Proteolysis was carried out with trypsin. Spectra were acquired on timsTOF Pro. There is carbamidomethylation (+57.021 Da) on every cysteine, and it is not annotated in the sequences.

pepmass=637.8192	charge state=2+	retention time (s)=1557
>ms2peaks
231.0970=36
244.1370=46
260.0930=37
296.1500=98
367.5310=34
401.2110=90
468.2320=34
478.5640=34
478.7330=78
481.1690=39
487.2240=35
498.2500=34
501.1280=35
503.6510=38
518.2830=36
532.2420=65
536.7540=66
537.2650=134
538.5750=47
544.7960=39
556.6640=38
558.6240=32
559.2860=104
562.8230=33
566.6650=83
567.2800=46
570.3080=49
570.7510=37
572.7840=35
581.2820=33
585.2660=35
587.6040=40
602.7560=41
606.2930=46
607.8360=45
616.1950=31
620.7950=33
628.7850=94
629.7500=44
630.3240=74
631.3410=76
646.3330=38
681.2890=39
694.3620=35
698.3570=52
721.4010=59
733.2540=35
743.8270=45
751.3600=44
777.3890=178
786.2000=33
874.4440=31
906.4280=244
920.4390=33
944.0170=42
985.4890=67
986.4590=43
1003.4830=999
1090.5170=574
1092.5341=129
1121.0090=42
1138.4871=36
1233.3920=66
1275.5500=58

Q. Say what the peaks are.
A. 401.2110 -> y3; 498.2500 -> b5; 536.7540 -> y10-H2O++; 559.2860 -> y5; 581.2820 -> y11++; 630.3240 -> y6; 698.3570 -> b7-H2O; 777.3890 -> y7; 874.4440 -> b9; 906.4280 -> y8; 985.4890 -> y9-H2O; 986.4590 -> y9-NH3; 1003.4830 -> y9; 1090.5170 -> y10

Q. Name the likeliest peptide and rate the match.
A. LASPEFAGTPER (confidence 99%)

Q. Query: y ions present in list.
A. y3, y5, y6, y7, y8, y9, y10 and y11.

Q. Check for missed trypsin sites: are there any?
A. No.